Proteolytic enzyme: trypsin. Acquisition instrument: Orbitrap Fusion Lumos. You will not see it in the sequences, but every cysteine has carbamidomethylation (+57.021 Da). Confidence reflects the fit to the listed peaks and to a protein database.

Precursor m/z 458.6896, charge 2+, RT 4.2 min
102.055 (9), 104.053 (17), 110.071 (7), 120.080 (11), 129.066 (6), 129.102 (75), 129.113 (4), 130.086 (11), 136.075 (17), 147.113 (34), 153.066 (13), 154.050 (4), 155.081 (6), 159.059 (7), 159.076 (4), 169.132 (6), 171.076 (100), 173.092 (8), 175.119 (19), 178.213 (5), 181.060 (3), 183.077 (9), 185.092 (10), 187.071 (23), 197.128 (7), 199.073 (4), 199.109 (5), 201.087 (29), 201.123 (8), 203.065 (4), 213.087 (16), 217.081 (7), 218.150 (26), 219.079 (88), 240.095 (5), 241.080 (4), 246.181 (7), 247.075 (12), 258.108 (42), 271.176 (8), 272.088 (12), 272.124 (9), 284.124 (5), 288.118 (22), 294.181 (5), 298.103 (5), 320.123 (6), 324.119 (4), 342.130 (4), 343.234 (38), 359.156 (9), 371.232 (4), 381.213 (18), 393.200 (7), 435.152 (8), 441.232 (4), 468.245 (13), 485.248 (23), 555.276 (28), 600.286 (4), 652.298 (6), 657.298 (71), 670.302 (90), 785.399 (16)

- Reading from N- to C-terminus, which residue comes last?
  The residue is lysine (K).

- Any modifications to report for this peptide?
  No, there is none to report.

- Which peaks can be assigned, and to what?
    104.053 Imm-M
  129.102 y1-H2O+
  130.086 y1-NH3+
  136.075 Imm-Y
  147.113 y1+
  201.123 y2-NH3+
  218.150 y2+
  219.079 a2+
  247.075 b2+
  381.213 y3+
  468.245 y4+
  555.276 y5+
  652.298 y6-H2O+
  670.302 y6+

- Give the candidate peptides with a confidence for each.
  DMDSSYAK
Chance of being right: 99%

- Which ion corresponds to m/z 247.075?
  That peak, m/z 247.075, is b2+: the first 2 residues (DM), charge 1+.

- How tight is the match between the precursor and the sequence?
  The expected m/z is 458.6895, making the error +0.3 ppm.

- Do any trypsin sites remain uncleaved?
  Zero missed sites.

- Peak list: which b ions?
  b2.